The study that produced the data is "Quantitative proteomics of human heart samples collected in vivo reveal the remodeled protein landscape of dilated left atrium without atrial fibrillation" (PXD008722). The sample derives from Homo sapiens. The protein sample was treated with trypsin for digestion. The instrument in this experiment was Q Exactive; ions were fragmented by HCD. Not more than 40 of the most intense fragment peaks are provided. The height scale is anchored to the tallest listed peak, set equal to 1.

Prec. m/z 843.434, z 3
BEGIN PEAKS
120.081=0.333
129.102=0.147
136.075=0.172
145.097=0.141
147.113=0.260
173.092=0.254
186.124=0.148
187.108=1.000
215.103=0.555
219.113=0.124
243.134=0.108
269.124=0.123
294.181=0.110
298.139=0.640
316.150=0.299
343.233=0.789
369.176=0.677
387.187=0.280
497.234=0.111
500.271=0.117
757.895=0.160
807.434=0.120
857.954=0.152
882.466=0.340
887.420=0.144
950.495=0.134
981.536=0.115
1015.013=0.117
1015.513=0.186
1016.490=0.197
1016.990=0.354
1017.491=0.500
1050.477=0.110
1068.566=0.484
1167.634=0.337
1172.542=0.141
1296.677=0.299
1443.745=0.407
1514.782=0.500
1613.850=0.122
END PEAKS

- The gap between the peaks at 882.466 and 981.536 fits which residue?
  The gap amounts to 99.070; the matching residue is valine (V) at residue mass 99.068.

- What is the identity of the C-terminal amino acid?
  Lysine, K.

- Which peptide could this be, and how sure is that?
  DVTALENATVAFEVSVSHDTVPVK (0.99)

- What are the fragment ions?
  120.081 F immonium
129.102 y1-H2O
145.097 internal TA-CO
147.113 y1
173.092 internal TA
187.108 a2
215.103 b2
219.113 internal AF
243.134 internal LE
298.139 b3-H2O
316.150 b3
343.233 y3
369.176 b4-H2O
387.187 b4
500.271 b5
757.895 y14 2+
807.434 y15 2+
857.954 y16 2+
882.466 y8
950.495 y18 2+
981.536 y9
1015.013 y19 2+
1015.513 y19 2+ isotope
1068.566 y10
1167.634 y11
1296.677 y12
1443.745 y13
1514.782 y14
1613.850 y15

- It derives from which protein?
  Titin (TTN, Q8WZ42), residues 2803 to 2826.

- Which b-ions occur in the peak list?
  b2, b3, b4 and b5.